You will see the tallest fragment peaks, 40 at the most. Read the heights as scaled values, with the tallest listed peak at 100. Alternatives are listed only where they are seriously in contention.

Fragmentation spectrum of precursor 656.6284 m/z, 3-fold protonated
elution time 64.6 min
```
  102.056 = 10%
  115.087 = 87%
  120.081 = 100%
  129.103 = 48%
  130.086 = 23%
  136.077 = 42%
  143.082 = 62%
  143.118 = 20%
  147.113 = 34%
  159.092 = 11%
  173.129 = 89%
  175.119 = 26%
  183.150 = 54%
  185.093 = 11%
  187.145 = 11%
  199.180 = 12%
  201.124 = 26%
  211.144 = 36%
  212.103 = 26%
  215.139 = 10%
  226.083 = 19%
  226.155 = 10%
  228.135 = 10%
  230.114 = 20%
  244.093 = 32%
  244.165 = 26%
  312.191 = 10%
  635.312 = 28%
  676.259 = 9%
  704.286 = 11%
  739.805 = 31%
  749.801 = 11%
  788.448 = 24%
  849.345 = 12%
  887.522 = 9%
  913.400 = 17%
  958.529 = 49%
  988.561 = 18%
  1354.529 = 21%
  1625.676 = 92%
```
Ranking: {"AASLFAGNFLAENYGC(+57.02)PK + a calcium ion in place of two protons (+37.947 Da) (site open)": "uncertain, 40%"}
Observed mass: 1966.863 Da
Peak identities:
120.081: immonium F
1625.676: y14+
173.129: int. SL-CO
115.087: a2+
143.082: b2+
129.103: y1-H2O+
136.077: immonium Y
147.113: y1+
739.805: y13++
201.124: int. SL
244.165: y2+
212.103: b3-H2O+
130.086: y1-NH3+
230.114: b3+
913.400: y16++
704.286: y12++
226.155: y2-H2O+

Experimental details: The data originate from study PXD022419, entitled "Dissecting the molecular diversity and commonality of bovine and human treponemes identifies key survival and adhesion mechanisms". Conditions of this sample: material: cell pellet. The peptides come from proteins digested with trypsin. Data acquired on Q Exactive.